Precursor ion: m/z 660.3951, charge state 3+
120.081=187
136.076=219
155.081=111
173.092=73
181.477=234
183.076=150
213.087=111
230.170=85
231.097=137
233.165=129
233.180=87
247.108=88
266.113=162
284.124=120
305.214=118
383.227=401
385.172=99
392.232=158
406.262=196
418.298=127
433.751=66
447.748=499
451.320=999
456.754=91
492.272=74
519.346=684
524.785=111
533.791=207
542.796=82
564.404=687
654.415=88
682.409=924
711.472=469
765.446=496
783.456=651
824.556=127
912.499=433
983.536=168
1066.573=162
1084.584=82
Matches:
  [TMTpro]-TLYTEATALFIK[TMTpro] (99%)
Mods: a TMTpro tag on the N-terminus and a TMTpro tag on K12
Elemental formula: C81[13C]14H153N15[15N]4O25
Mass error: -0.1 ppm
Cleavages seen: 11 of 11
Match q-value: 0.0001
Protein match: Acyl-coenzyme A thioesterase THEM4 (Them4, Q3UUI3)
Species: Mus musculus
Observed mass: 1978.163 Da
Order not shown by the fragments: none
Ions assigned:
120.08 imm(F)
136.08 imm(Y)
155.08 internal AT-18
173.09 internal AT
213.09 internal TE-18
231.10 internal TE
305.21 cleaved tag
406.26 b1
451.32 y1
519.35 b2
564.40 y2
654.42 a3
682.41 b3
711.47 y3
765.45 b4-18
783.46 b4
824.56 y4
912.50 b5
983.54 b6
1066.57 b7-18
1084.58 b7

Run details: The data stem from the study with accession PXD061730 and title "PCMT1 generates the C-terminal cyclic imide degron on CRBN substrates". The study covers Homo sapiens and Mus musculus. Experimental condition: run type: fraction series; material: hippocampus; tmt channels: wild type and Crbn knockout mice (4 each); fraction: 7. Protease used: trypsin. The measurements used Orbitrap Eclipse as the mass spectrometer and HCD for fragmentation.